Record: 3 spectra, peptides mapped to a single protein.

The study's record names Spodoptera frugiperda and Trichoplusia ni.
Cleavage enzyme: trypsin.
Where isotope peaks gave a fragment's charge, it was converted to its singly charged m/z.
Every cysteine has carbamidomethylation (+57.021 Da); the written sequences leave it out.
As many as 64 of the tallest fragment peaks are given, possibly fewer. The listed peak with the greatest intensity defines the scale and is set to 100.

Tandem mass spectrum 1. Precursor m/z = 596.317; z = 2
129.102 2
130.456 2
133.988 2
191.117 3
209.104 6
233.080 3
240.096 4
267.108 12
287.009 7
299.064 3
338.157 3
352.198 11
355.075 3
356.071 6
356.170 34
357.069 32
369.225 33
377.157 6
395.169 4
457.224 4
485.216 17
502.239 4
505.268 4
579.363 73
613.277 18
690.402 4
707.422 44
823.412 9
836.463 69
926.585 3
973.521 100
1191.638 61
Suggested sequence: FAHEQPLPPR
How sure: 99%
Also possible: none close
Ions assigned:
191.117  a(2)
209.104  int AH
267.108  int HE
352.198  y(3)-NH3
356.170  b(3)
369.225  y(3)
377.157  int HEQ-H2O
395.169  int HEQ
485.216  b(4)
579.363  y(5)
613.277  b(5)
690.402  y(6)-NH3
707.422  y(6)
823.412  b(7)
836.463  y(7)
973.521  y(8)

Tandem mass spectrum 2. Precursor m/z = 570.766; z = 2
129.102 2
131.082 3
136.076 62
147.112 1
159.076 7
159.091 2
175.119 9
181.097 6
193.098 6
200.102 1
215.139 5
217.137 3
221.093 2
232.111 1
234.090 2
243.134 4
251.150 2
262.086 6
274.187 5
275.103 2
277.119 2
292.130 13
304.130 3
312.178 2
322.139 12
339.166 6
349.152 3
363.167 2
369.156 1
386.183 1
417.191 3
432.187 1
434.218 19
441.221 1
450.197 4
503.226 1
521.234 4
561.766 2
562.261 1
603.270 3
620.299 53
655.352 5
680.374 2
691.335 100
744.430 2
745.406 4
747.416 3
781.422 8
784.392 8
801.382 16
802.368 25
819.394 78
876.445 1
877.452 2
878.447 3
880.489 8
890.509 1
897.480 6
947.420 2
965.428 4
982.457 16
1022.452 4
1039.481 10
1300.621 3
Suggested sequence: TGYQAWCVR
How sure: 99%
Also possible: none close
Ions assigned:
131.082  a(2)
136.076  imm Y
159.076  b(2)
159.091  imm W
175.119  y(1)
193.098  int GY-CO
200.102  int QA
221.093  int GY
274.187  y(2)
292.130  int YQ
304.130  b(3)-H2O
322.139  b(3)
349.152  int GYQ
363.167  int YQA
386.183  int QAW
417.191  y(3)-NH3
432.187  b(4)-H2O
434.218  y(3)
450.197  b(4)
503.226  b(5)-H2O
521.234  b(5)
561.766  precursor-H2O 2+
603.270  y(4)-NH3
620.299  y(4)
691.335  y(5)
802.368  y(6)-NH3
819.394  y(6)
965.428  y(7)-NH3
982.457  y(7)
1022.452  y(8)-NH3
1039.481  y(8)

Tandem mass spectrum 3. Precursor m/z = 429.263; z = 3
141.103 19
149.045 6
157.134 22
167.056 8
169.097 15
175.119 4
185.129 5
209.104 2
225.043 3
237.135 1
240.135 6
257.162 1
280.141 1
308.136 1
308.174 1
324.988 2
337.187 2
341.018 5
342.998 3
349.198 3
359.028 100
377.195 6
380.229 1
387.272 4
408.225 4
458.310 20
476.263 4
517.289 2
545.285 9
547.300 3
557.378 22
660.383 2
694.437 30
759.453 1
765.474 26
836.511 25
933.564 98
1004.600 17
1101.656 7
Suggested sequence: ALPAPAAHVALVR
How sure: 99%
Also possible: none close
Ions assigned:
141.103  int PA-CO
157.134  a(2)
169.097  int PA
175.119  y(1)
185.129  b(2)
209.104  int AH
237.135  int HV
240.135  int APA
257.162  y(2)-NH3
280.141  int AAH
308.174  int AHV
337.187  int PAPA
377.195  int PAAH
387.272  y(3)
408.225  int PAPAA
458.310  y(4)
476.263  int PAAHV
545.285  int PAPAAH
547.300  int PAAHVA
557.378  y(5)
694.437  y(6)
765.474  y(7)
836.511  y(8)
933.564  y(9)
1004.600  y(10)
1101.656  y(11)

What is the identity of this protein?
Fatty acid synthase (LOC113498344, A0A7E5W0P0, Trichoplusia ni).